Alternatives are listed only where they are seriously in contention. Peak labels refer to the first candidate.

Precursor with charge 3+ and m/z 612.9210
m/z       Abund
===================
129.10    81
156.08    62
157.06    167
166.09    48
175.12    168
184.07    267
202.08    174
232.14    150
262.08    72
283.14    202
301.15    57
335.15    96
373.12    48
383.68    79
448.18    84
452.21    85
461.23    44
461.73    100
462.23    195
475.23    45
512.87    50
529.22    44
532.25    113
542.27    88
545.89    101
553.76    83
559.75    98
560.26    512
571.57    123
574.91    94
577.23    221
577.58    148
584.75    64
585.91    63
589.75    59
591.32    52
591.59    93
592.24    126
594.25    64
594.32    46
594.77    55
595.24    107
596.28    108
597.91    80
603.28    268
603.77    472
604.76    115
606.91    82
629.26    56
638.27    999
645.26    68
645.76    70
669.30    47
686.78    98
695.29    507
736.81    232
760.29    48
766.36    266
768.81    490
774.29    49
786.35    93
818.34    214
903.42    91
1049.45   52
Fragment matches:
| m/z | ion |
|---|---|
| 175.12 | y1+ |
| 232.14 | y2+ |
| 475.23 | y5+ |
| 532.25 | y6+ |
| 669.30 | y7+ |
| 766.36 | y8+ |
| 383.68 | y8++ |
| 903.42 | y9+ |
| 452.21 | y9++ |
| 589.75 | y11++ |
| 638.27 | y12++ |
| 695.29 | y13++ |
| 768.81 | y14++ |
| 512.87 | y14+++ |
| 818.34 | y15++ |
| 545.89 | y15+++ |
| 574.91 | y16+++ |
| 202.08 | b2+ |
| 301.15 | b3+ |
| 448.18 | b4+ |
| 629.26 | y12-H2O++ |
| 686.78 | y13-NH3++ |
| 736.81 | y14-CH4SO++ |
| 760.29 | y14-NH3++ |
| 786.35 | y15-CH4SO++ |
| 184.07 | b2-H2O+ |
| 283.14 | b3-H2O+ |
| 591.59 | precursor-CH4SO+++ |
| 606.91 | precursor-H2O+++ |
| 262.08 | internal-M(+15.99)N |
| 373.12 | internal-PC(+57.02)D |
Leading candidate: (+57.02)-GSVM(+15.99)NPC(+57.02)DHPHGGGEGR (likely, 70%)
Precursor neutral mass: 1835.741 Da

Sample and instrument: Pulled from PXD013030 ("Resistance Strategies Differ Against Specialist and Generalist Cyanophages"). Conditions of this sample: organism: Synechococcus; treatment: cyanophage infection. Proteolysis: trypsin. MS2 spectra: HCD, acquired on Q Exactive.